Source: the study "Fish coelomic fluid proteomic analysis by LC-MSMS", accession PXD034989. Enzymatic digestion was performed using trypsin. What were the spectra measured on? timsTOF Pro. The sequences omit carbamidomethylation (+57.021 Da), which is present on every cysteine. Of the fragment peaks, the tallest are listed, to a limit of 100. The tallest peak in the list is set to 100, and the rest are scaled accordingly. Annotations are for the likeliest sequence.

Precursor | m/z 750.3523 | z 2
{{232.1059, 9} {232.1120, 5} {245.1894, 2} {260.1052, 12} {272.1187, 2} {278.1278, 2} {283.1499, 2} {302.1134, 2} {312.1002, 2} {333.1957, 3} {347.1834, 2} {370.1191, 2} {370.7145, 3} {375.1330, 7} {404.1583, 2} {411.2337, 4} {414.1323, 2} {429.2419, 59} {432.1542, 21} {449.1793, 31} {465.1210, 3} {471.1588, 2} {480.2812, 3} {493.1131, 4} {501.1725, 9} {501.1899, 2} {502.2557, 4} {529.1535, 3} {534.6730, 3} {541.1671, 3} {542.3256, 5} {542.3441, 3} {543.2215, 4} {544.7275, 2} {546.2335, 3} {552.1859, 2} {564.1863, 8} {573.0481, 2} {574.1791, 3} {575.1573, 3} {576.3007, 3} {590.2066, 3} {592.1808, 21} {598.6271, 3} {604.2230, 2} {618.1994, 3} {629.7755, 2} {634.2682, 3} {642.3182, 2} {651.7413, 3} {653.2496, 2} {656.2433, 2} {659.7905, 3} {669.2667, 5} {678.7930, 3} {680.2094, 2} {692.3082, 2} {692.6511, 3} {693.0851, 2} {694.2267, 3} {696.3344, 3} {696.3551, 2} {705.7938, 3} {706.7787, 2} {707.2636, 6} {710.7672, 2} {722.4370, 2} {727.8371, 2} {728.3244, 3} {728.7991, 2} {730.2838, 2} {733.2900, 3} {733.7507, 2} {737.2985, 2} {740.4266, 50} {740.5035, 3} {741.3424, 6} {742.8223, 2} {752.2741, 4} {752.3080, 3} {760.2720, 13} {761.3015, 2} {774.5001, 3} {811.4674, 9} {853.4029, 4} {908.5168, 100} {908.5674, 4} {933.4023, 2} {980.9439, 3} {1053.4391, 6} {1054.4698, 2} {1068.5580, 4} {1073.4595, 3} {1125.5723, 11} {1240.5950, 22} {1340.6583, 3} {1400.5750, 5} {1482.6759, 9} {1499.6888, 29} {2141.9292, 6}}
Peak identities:
429.2419 y4
542.3256 y5
740.4266 y7
370.7145 y7 2+
811.4674 y8
908.5168 y9
1068.5580 y10
1125.5723 y11
1240.5950 y12
260.1052 b2
375.1330 b3
432.1542 b4
592.1808 b5
760.2720 b7
411.2337 y4-H2O
574.1791 b5-H2O
1053.4391 b10-H2O
232.1120 a2
404.1583 a4
564.1863 a5
741.3424 p-H2O 2+
1499.6888 p
480.2812 int(PAPTI)
Sequence: CVDGCPAPTIPNAK
Posterior probability: 99%
Not ruled out: nothing close
Mods: only the fixed ones
Theoretical neutral mass: 1498.6908 Da
Mass error: -0.5 ppm
Cleavages seen: 8 of 13
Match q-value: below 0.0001
From protein: Membrane cofactor protein-like isoform X9 (LOC109053991, A0A9Q9XSV9)
Protein positions: 375-388
Order taken from the database: C1-V2, P8-T9, P11-K14